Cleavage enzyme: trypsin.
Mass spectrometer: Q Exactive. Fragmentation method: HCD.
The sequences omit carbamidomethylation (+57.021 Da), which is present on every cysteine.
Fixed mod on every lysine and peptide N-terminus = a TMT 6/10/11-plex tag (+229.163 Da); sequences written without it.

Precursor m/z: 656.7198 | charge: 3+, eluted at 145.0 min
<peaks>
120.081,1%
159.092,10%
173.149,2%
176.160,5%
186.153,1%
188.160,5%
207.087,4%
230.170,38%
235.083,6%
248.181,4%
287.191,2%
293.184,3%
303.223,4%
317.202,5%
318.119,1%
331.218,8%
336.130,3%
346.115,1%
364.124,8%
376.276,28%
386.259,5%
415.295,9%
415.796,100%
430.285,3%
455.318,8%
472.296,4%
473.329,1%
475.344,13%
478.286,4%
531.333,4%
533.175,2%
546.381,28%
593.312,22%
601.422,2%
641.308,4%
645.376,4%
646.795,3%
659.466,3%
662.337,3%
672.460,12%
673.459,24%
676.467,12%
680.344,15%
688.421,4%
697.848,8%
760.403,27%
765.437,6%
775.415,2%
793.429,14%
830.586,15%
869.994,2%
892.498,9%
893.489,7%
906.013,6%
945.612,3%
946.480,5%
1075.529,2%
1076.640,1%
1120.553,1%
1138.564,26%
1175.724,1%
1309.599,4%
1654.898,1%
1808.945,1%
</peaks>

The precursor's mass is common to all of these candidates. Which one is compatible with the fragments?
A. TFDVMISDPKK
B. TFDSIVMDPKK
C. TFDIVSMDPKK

TFDSIVMDPKK (B). Match counts for b and y ions: 9 for A, 13 for B and 11 for C.

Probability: 0.99
Peak identities:
120.081  imm F
230.170  tag ion
303.223  a1
331.218  b1
376.276  y1
415.796  y3^2
455.318  internal PK
478.286  b2
593.312  b3
662.337  b4-H2O
680.344  b4
688.421  y8^2
765.437  a5
775.415  b5-H2O
793.429  b5
830.586  y3
892.498  b6
945.612  y4
1120.553  b8-H2O
1138.564  b8
1175.724  y6